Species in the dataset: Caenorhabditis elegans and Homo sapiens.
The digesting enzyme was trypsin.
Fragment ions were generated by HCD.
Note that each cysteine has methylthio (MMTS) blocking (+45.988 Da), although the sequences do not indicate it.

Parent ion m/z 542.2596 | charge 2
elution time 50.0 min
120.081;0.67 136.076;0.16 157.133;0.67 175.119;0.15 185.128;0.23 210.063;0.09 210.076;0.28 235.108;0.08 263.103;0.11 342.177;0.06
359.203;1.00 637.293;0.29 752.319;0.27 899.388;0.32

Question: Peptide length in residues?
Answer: Residue count: 9.

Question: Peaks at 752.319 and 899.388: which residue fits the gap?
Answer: A residue mass of 147.068, that of phenylalanine (F), matches the observed gap of 147.069.

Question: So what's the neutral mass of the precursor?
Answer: Multiplying (m/z − 1.00728) by 2 gives a neutral mass of 1082.505 Da.

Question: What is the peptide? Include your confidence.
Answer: ALFDYDPSR
Estimated probability: 0.99
Alternatives: none

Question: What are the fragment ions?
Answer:
175.119  y1
359.203  y3
637.293  y5
752.319  y6
899.388  y7
185.128  b2
342.177  y3-NH3
157.133  a2
235.108  internal FD-CO
263.103  internal FD
120.081  immonium F
136.076  immonium Y

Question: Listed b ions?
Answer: b2.

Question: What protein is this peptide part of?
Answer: Disks large homolog 1 (dlg-1, G5ECY0, Caenorhabditis elegans), residues 626 to 634.

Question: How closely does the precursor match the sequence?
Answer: Computed m/z 542.2589, giving +1.3 ppm error.